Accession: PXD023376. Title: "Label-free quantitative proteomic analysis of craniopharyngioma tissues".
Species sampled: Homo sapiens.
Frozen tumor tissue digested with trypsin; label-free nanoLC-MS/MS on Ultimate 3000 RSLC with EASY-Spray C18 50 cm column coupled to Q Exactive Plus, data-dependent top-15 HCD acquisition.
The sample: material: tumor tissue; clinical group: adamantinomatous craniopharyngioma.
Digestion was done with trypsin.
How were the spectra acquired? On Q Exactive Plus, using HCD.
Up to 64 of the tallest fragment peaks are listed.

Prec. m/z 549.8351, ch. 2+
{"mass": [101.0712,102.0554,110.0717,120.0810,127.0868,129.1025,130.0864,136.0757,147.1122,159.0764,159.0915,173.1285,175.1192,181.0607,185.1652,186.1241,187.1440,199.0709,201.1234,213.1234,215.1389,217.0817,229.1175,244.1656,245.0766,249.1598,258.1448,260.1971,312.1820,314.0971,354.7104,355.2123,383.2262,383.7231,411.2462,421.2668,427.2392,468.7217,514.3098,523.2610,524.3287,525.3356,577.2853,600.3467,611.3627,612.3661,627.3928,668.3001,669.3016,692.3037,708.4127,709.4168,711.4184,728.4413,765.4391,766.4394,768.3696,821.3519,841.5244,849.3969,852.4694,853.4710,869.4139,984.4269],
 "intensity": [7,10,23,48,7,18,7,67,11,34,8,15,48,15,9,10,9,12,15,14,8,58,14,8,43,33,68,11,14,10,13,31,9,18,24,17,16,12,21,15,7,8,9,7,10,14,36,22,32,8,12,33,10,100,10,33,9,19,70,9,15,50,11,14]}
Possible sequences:
- TGVITLNRPK [99%]
Mods: none | Molecular formula: C48H87N15O14 | Mass error: -0.0 ppm | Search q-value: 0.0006 | Protein: 3-hydroxyisobutyryl-CoA hydrolase, mitochondrial (HIBCH, Q6NVY1) | Residues: 46-55 | Organism: Homo sapiens | Termini: one end was not made by the enzyme
Ions assigned: 129.1025 -> y1-H2O, 130.0864 -> y1-NH3, 147.1122 -> y1, 159.0764 -> b2, 244.1656 -> y2, 258.1448 -> b3, 421.2668 -> y7++, 514.3098 -> y4, 627.3928 -> y5, 711.4184 -> y6-NH3, 728.4413 -> y6, 841.5244 -> y7